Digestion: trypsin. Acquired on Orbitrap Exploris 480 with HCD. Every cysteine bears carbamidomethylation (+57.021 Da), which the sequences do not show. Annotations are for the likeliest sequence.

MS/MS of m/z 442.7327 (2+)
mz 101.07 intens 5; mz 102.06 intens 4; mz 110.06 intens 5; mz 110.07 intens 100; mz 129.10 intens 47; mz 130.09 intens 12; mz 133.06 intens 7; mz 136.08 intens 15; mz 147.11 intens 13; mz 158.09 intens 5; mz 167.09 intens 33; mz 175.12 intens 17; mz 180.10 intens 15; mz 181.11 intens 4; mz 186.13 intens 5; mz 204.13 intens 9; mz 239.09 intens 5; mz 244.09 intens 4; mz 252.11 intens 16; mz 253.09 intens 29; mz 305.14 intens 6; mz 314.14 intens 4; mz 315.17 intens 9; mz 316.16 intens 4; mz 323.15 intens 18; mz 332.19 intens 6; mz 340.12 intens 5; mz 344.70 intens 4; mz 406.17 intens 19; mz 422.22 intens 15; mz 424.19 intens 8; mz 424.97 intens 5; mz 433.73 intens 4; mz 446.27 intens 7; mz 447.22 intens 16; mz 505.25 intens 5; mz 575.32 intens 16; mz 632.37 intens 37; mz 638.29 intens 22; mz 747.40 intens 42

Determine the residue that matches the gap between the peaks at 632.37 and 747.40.
The two peaks differ by 115.03; this matches aspartate (D), residue mass 115.03.

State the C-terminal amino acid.
Arginine, i.e. R.

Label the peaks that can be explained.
[(175.12, "y1"), (446.27, "y4"), (632.37, "y6"), (747.40, "y7"), (253.09, "b2"), (340.12, "b3"), (158.09, "y1-17"), (316.16, "y3-17"), (433.73, "precursor-18(2+)"), (110.07, "Imm-H")]

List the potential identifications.
HDSVITGR - 0.98

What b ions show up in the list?
b2 and b3.

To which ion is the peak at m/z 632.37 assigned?
m/z: 632.37 | Ion: y6 | Description: the last 6 residues (SVITGR), charge 1+

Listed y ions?
y1, y4, y6 and y7.

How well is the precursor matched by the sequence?
Compared with the calculated m/z (442.7329), the error amounts to -0.4 ppm.